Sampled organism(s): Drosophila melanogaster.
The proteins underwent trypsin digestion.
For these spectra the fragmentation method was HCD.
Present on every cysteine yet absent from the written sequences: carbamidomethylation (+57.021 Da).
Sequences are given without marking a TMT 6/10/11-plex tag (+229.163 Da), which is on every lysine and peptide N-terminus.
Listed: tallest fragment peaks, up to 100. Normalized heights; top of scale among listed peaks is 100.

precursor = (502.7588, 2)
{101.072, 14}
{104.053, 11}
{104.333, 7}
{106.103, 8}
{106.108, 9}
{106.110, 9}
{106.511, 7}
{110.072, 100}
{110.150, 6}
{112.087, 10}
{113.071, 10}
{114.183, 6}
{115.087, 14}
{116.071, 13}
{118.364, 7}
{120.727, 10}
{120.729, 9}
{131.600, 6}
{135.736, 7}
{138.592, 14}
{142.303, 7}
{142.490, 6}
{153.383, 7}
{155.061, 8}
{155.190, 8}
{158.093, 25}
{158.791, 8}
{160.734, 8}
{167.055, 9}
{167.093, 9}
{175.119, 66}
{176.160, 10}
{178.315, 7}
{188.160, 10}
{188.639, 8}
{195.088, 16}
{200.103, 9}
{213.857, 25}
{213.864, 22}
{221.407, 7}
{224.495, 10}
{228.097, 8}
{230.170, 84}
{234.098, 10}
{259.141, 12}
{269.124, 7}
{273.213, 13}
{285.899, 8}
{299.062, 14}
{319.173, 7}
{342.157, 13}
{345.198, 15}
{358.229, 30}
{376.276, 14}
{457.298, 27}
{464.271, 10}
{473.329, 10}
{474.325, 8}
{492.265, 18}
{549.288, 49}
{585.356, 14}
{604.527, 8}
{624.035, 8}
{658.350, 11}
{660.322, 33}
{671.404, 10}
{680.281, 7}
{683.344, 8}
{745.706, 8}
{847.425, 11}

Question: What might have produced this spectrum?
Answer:
1) DFGHSGR (confidence 85%)

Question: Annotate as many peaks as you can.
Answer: 110.072 -> immonium H | 112.087 -> immonium R-NH3 | 158.093 -> y1-NH3 | 175.119 -> y1 | 230.170 -> whole tag | 319.173 -> y3 | 342.157 -> FGH internal | 345.198 -> b1 | 464.271 -> a2 | 492.265 -> b2 | 549.288 -> b3 | 660.322 -> y6

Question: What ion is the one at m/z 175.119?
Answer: That peak, m/z 175.119, is y1: the last residue (R), charge 1+.

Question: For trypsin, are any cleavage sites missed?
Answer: None.

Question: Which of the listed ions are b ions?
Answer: b1, b2 and b3.

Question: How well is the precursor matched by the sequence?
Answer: The calculated m/z comes out at 502.7592, for an error of -0.8 ppm.